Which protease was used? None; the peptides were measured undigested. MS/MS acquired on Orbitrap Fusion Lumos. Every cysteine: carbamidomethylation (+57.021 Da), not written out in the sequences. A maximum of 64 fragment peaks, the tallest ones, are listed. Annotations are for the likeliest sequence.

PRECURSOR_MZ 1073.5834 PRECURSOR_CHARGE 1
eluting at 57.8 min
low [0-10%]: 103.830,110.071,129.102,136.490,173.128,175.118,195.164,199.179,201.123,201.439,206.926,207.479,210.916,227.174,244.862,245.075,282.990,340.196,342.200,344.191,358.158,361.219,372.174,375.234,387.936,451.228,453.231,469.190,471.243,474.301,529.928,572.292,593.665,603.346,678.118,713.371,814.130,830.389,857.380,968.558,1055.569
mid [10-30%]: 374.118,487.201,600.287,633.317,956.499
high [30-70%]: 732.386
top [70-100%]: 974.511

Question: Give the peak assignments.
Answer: {"361.219": "y(3) +SRV", "474.301": "y(4) +I", "603.346": "y(5) +E", "732.386": "y(6) +E", "227.174": "b(2) +LL", "342.200": "b(3) +D", "471.243": "b(4) +E", "600.287": "b(5) +E", "713.371": "b(6) +I", "956.499": "b(8) +SR", "830.389": "y(7)-NH3", "453.231": "b(4)-H2O", "199.179": "a(2)", "572.292": "a(5)", "1055.569": "p-H2O", "358.158": "internal LDE", "372.174": "internal EEI", "374.118": "internal DEE", "487.201": "internal LDEE"}

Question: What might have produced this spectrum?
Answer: LLDEEISRV
Posterior probability: 99%